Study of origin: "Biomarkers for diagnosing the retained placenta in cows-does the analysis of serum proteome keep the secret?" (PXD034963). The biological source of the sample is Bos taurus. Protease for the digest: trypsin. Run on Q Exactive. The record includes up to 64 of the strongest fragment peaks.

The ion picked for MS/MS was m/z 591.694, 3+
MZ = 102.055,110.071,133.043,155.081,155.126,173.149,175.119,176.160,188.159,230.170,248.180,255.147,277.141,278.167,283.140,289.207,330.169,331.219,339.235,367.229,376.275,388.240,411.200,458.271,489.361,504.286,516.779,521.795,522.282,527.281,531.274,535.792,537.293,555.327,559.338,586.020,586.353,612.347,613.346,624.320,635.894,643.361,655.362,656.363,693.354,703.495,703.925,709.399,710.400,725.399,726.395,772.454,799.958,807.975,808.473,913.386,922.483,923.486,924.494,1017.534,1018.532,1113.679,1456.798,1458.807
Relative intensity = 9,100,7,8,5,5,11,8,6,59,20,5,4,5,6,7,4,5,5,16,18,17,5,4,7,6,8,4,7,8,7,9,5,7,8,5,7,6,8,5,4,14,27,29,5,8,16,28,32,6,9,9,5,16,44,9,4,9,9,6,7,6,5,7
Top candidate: (+229.16)-HHRPGQQITLK(+229.16)
Assignment confidence: 99%
PTMs: a TMT 6/10/11-plex tag on the N-terminus and a TMT 6/10/11-plex tag on K11 | Elemental formula: C73[13C]8H135N23[15N]2O19 | Monoisotopic mass: 1772.0575 Da | Explained intensity: 39% | Backbone bonds with an ion: 6 of 10 | From protein: Complement C3 (C3, Q2UVX4) | Protein positions: 572-582 | Organism: Bos taurus | Neutral mass: 1772.060 Da
Peaks accounted for:
110.07,imm H
230.17,cleaved tag
283.14,internal-PGQ
339.24,a1
367.23,b1
376.28,y1
411.20,internal-PGQQ
489.36,y2
504.29,b2
527.28,b7-NH3++
535.79,b7++
586.02,parent-NH3+++
586.35,parent-NH3+++ isotope
643.36,b3-NH3
703.50,y4
703.93,y10++
1113.68,y8